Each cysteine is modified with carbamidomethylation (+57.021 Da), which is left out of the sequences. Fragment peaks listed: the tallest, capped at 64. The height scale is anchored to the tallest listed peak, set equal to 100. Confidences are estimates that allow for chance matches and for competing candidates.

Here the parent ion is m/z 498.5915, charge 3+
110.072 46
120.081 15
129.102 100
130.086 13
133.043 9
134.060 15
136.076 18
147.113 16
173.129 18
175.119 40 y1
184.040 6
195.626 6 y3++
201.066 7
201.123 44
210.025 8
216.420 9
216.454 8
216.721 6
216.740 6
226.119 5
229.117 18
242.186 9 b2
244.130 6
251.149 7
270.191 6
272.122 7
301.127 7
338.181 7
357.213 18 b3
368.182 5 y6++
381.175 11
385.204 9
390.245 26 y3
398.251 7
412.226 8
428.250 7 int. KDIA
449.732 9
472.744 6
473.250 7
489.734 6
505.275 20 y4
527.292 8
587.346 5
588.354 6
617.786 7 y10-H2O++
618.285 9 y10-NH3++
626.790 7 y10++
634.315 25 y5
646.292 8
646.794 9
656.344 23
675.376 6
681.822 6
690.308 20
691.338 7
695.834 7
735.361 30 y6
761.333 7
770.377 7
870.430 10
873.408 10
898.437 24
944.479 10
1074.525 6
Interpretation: IKDIAW(+31.99)TEDSKR
Est. probability: 0.85
Not ruled out: nothing close
Mods: dioxidation on W6; Calculated monoisotopic mass: 1492.7522 Da; Share of listed intensity explained: 24%; Cleavages seen: 7 of 11; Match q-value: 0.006; Source protein: WD repeat-containing protein 1 (Wdr1, O88342); Measured neutral mass: 1492.753 Da; Residues the ladder does not order: I1-K2, I4-W6, S10-K11

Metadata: Species of origin: Mus musculus. Sample details: strain: C57BL/6; material: jejunum enterocytes. Proteins were cut into peptides with trypsin. Fragmentation: HCD.